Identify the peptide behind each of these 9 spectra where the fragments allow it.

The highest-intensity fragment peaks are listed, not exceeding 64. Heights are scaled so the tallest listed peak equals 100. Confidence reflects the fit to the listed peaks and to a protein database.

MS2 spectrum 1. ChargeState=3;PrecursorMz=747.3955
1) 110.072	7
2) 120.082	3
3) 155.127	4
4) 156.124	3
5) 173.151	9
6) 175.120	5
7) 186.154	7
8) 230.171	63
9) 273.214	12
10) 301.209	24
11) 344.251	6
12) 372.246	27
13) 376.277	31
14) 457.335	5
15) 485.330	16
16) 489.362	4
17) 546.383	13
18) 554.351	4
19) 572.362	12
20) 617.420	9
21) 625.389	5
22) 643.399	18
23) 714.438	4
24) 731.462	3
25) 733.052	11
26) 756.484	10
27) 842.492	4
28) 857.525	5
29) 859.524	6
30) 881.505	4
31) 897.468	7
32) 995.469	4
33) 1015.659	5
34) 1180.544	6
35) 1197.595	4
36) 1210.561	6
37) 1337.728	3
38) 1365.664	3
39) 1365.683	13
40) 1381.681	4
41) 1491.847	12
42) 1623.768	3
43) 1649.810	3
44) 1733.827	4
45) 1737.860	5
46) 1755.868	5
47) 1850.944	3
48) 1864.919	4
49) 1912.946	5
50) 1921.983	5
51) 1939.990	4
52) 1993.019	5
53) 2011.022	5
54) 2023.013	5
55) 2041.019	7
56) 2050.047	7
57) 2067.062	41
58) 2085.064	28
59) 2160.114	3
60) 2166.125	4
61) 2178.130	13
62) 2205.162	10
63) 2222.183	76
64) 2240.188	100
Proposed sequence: (tmt)-AAISALTGENADQNAGIK(tmt) with a potassium ion in place of a proton (+37.956 Da) (unlocalised)
Confidence in the match: fairly confident
Identified fragments: 2240.188 (prec); 230.171 (tag ion); 376.277 (y1); 372.246 (b2); 301.209 (b1); 643.399 (b5); 485.330 (b3); 546.383 (y3); 273.214 (a1); 572.362 (b4); 756.484 (b6); 617.420 (y4); 344.251 (a2); 859.524 (y6); 625.389 (b5-H2O); 857.525 (b7); 1737.860 (y15-H2O); 457.335 (a3); 1921.983 (y17-H2O); 1755.868 (y15); 1864.919 (b17); 1939.990 (y17); 489.362 (y2); 995.469 (y7-NH3); 554.351 (b4-H2O); 1197.595 (y9); 714.438 (y5-NH3); 842.492 (y6-NH3); 1733.827 (b16-H2O); 1850.944 (y16-H2O); 1623.768 (b14); 731.462 (y5)

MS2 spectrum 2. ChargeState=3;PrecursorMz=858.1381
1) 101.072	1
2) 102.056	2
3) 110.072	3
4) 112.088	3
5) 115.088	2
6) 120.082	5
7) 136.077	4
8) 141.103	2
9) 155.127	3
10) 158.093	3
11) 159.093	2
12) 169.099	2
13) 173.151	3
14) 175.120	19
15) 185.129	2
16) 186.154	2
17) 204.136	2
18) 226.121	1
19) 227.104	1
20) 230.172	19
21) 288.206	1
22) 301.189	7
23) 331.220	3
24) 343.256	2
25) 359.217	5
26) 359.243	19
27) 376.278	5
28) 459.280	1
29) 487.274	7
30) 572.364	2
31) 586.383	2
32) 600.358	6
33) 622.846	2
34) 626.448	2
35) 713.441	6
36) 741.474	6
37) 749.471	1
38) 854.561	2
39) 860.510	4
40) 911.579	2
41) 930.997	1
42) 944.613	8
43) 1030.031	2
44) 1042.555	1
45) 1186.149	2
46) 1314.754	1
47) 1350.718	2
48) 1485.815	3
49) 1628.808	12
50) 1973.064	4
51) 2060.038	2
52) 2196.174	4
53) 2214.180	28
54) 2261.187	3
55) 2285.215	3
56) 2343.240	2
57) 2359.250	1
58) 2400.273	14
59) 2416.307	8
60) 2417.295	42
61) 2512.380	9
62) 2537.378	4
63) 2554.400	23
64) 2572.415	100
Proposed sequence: (tmt)-EQIIFPEIEYDK(tmt)IDALR, carrying a sodium ion in place of a proton (+21.982 Da) at an undetermined site
Confidence in the match: fairly confident
Identified fragments: 2572.415 (prec); 2214.180 (b14); 175.120 (y1); 230.172 (tag ion); 359.243 (y3); 1628.808 (b11); 944.613 (y6); 487.274 (b2); 713.441 (b4); 600.358 (b3); 120.082 (F immonium); 359.217 (b1); 860.510 (b5); 136.077 (Y immonium); 2196.174 (b14-H2O); 1973.064 (y14); 158.093 (y1-NH3); 331.220 (a1); 112.088 (R-NH3 immonium); 2285.215 (b15); 1350.718 (b9); 572.364 (a3); 586.383 (int DK(tmt)I); 102.056 (E immonium); 101.072 (Q immonium); 459.280 (a2); 288.206 (y2)

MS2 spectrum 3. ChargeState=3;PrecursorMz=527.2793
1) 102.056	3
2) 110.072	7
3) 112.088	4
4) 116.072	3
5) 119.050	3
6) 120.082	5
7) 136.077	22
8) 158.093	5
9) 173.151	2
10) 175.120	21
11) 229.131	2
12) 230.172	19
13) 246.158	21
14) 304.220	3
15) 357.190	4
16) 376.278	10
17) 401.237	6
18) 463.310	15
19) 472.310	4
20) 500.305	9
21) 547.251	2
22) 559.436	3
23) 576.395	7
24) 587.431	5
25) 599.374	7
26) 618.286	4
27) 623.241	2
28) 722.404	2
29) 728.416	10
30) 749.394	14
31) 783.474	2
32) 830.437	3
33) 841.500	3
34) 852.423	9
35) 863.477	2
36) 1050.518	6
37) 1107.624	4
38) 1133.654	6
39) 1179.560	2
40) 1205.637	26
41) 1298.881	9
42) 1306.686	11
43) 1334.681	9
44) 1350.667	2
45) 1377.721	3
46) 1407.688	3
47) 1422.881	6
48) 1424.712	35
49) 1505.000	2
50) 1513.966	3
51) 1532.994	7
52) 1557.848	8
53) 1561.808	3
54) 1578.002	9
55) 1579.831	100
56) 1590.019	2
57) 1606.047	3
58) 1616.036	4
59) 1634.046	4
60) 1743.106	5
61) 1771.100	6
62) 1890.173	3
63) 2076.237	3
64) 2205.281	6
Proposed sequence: (tmt)-GNVVELVAGDEAR + a sodium ion in place of a proton (+21.982 Da) (site open)
Confidence in the match: fairly confident
Identified fragments: 1579.831 (prec); 1205.637 (b10); 246.158 (y2); 175.120 (y1); 230.172 (tag ion); 1306.686 (a11); 1334.681 (b11); 500.305 (b3); 599.374 (b4); 401.237 (b2); 158.093 (y1-NH3); 112.088 (R-NH3 immonium); 357.190 (y3-H2O); 618.286 (y6); 472.310 (a3); 102.056 (E immonium); 830.437 (y8); 229.131 (y2-NH3); 547.251 (y5); 863.477 (b6)

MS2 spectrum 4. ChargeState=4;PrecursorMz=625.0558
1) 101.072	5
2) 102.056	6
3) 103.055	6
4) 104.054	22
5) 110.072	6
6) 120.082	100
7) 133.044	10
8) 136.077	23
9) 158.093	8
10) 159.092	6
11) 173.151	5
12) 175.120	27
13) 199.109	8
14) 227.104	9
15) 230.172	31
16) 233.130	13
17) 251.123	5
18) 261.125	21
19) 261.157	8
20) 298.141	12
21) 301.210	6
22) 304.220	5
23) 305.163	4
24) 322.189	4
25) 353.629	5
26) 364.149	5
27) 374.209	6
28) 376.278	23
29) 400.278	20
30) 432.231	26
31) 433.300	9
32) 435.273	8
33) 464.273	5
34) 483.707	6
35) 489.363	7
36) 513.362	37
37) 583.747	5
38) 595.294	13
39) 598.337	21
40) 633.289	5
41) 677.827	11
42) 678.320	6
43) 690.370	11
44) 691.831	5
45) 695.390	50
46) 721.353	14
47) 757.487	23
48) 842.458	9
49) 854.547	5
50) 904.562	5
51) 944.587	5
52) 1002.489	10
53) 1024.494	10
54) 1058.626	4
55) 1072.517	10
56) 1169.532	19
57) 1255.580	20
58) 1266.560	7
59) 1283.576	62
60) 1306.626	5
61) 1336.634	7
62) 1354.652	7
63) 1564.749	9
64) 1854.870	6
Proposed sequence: no peptide assigned

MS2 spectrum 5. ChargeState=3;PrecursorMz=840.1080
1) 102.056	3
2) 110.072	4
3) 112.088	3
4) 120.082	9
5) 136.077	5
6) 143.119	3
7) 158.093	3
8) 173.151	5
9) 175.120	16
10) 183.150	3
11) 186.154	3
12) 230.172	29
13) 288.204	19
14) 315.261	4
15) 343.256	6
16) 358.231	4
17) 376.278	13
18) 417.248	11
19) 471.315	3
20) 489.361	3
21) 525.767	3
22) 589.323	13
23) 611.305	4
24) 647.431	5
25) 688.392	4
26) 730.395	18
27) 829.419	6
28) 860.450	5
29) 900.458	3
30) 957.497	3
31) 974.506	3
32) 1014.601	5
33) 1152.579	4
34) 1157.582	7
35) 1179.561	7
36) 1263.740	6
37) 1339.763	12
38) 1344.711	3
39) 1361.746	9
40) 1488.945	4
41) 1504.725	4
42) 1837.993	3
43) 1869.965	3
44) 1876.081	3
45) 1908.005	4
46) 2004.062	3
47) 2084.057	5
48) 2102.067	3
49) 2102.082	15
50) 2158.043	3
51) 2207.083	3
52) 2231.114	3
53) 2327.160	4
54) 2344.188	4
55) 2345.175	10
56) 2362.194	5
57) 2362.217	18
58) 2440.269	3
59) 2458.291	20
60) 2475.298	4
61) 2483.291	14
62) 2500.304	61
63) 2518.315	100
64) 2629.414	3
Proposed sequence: (tmt)-IMDVLGRPIDEAGPIASDELR plus a sodium ion in place of a proton (+21.982 Da), site not determined
Confidence in the match: tentative
Identified fragments: 2518.315 (prec); 230.172 (tag ion); 288.204 (y2); 175.120 (y1); 2102.082 (b18); 589.323 (b3); 1339.763 (b10); 417.248 (y3); 2345.175 (b20 isotope); 1179.561 (y11); 343.256 (b1); 2084.057 (b18-H2O); 1014.601 (b7); 2327.160 (b20-NH3); 315.261 (a1); 2344.188 (b20); 1504.725 (y14); 688.392 (b4); 957.497 (y9); 112.088 (R-NH3 immonium); 2231.114 (b19); 158.093 (y1-NH3); 102.056 (E immonium); 2158.043 (y20-H2O)

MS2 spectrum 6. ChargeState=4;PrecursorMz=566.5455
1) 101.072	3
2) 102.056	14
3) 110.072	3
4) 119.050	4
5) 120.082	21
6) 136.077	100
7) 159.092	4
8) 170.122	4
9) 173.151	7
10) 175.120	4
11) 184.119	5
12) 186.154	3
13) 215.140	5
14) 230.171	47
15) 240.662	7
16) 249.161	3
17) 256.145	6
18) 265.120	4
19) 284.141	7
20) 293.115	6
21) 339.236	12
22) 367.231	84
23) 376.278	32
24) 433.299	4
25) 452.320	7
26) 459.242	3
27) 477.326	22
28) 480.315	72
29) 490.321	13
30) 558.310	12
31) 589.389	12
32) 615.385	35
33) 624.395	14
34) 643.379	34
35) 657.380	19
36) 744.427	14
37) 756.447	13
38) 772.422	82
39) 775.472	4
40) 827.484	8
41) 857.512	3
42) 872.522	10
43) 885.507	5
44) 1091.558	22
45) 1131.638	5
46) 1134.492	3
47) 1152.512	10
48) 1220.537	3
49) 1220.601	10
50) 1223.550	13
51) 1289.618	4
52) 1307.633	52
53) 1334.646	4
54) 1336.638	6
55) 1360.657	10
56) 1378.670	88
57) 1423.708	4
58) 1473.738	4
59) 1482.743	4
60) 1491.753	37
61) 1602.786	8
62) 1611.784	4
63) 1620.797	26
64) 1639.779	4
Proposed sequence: (tmt)-HLYEIASETQSEFTK(tmt) with a sodium ion in place of a proton (+21.982 Da); the site is not settled
Confidence in the match: fairly confident
Identified fragments: 136.077 (Y immonium); 1378.670 (y10); 367.231 (b1); 772.422 (b4); 480.315 (b2); 1307.633 (y9); 230.171 (tag ion); 1491.753 (y11); 615.385 (a3); 643.379 (b3); 376.278 (y1); 1620.797 (y12); 477.326 (y2); 120.082 (F immonium); 744.427 (a4); 102.056 (E immonium); 624.395 (y3); 339.236 (a1); 1360.657 (y10-H2O); 1220.601 (y8); 1602.786 (y12-H2O); 452.320 (a2); 240.662 (b2++); 293.115 (int YE); 885.507 (b5); 184.119 (b1++); 1289.618 (y9-H2O); 265.120 (int YE-CO); 1423.708 (b10); 1611.784 (a12); 1473.738 (y11-H2O); 1639.779 (b12); 110.072 (H immonium); 857.512 (a5); 101.072 (Q immonium)

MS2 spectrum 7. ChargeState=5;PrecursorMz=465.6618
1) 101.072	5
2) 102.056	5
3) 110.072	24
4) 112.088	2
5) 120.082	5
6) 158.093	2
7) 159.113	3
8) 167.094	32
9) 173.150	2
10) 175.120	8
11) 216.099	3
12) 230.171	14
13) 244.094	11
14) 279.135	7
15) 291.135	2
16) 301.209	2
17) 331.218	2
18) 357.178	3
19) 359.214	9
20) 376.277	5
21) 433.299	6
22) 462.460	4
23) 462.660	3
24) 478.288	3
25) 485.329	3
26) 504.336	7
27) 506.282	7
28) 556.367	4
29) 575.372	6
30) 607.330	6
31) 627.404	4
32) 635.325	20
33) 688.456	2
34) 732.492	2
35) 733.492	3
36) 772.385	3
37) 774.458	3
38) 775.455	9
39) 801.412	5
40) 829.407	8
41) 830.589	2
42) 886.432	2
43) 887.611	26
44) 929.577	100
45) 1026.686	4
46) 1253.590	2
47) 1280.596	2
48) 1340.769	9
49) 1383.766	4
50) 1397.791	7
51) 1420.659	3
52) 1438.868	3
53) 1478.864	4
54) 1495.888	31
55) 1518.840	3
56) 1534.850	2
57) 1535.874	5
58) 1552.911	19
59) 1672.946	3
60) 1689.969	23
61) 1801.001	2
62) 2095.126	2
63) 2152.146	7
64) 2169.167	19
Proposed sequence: (tmt)-EFEH(cam)GNSGHRPGK(tmt)K(tmt)
Confidence in the match: tentative
Lower-ranked matches: (tmt)-EFEHGNSGH(cam)RPGK(tmt)K(tmt) (doubtful)
Too few site-determining ions to place the modification firmly.
Identified fragments, assuming the first: 1495.888 (y10); 887.611 (y4); 110.072 (H immonium); 1689.969 (y11); 635.325 (b3); 230.171 (tag ion); 359.214 (b1); 829.407 (b4); 506.282 (b2); 607.330 (a3); 376.277 (y1); 102.056 (E immonium); 801.412 (a4); 120.082 (F immonium); 1478.864 (y10-NH3); 1026.686 (y5-NH3); 1672.946 (y11-NH3); 1438.868 (y9); 1420.659 (b10-NH3); 478.288 (a2); 112.088 (R-NH3 immonium); 1801.001 (y12-H2O); 886.432 (b5); 331.218 (a1)

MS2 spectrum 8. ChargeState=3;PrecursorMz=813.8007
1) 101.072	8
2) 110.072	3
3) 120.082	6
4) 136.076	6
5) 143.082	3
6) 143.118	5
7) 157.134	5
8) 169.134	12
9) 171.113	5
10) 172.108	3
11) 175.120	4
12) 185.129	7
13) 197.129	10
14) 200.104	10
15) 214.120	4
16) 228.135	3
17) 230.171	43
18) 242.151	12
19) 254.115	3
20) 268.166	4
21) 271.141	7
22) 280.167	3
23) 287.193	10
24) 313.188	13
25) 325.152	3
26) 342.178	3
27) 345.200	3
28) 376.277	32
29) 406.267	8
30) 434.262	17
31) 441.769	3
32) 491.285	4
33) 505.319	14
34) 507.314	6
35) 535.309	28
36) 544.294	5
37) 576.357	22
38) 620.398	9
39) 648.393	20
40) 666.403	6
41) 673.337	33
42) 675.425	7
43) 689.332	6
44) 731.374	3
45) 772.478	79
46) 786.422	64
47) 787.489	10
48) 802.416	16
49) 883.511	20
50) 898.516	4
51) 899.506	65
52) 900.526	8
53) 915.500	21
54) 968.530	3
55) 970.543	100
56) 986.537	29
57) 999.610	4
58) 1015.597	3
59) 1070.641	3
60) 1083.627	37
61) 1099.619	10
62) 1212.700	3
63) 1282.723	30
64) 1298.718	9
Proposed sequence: unidentified

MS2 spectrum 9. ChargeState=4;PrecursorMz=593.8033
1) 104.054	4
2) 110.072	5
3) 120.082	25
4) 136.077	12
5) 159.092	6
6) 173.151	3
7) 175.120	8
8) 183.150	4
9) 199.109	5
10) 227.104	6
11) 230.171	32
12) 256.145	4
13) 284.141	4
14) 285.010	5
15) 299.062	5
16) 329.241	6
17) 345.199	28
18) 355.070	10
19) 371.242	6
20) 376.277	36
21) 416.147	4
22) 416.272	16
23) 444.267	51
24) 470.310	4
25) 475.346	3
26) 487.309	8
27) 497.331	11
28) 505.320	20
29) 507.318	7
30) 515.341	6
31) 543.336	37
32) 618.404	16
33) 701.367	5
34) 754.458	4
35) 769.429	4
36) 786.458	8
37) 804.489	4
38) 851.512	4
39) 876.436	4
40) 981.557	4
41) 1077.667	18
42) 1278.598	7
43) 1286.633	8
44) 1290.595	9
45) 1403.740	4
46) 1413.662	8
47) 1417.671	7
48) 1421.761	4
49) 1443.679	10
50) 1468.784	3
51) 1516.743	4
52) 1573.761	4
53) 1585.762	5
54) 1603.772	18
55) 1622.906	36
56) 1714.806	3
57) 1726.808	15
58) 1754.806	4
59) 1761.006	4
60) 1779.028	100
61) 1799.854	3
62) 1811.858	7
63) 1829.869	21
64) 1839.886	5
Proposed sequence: unidentified

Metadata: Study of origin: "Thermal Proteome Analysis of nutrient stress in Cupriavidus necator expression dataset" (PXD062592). The sample was obtained from Cupriavidus necator H16. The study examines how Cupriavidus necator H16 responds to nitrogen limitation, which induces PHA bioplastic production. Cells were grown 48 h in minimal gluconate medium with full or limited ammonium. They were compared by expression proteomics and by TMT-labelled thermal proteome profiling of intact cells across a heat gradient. Cells lysed in urea or heated over a 30–100 °C gradient then lysed; tryptic digestion, TMT-10plex labelling for thermal profiling; nano-LC C18, 300 min gradient; Q Exactive positive mode, top-12 DDA HCD; MaxQuant search. The protease here was trypsin. Instrument | Q Exactive. Where isotope peaks gave a fragment's charge, it was converted to its singly charged m/z.